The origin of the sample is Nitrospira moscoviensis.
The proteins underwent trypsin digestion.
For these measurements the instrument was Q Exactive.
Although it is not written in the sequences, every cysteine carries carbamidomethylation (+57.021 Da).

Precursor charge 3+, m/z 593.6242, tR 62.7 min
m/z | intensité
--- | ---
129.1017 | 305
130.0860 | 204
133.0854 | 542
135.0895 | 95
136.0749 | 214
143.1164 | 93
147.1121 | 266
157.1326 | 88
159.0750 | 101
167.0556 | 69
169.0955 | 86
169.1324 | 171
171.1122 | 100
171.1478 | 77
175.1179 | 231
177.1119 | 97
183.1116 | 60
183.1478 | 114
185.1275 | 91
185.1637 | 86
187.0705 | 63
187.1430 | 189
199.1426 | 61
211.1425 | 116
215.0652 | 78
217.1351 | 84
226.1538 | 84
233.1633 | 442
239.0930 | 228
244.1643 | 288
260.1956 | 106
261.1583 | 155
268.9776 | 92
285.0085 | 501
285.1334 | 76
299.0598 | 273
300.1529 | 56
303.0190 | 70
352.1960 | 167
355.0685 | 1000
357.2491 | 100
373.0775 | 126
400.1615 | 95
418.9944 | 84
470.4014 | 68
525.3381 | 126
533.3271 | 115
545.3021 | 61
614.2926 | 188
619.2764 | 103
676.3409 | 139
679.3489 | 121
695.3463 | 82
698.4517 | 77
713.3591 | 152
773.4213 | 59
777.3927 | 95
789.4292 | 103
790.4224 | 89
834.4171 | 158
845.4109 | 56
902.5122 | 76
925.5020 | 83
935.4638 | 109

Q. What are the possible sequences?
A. TLHFDVMTGDETTALK
Match confidence: 99%
Other contenders: -

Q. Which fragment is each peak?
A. y1-H2O 129.1017, y1-NH3 130.0860, y1 147.1121, a2 187.1430, y2 260.1956, b3 352.1960, y5 533.3271, b5 614.2926, b6-H2O 695.3463, b6 713.3591, y7 777.3927, y8 834.4171, y9 935.4638

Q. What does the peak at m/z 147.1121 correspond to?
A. The m/z 147.1121 peak is y1, meaning the last residue (K), charge 1+.

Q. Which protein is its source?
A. DUF2024 domain-containing protein (NITMOv2_1991, A0A0K2GBU1), residues 17 to 32.

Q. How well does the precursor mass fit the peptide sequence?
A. Since the calculated m/z is 593.6258, the error works out to -2.7 ppm.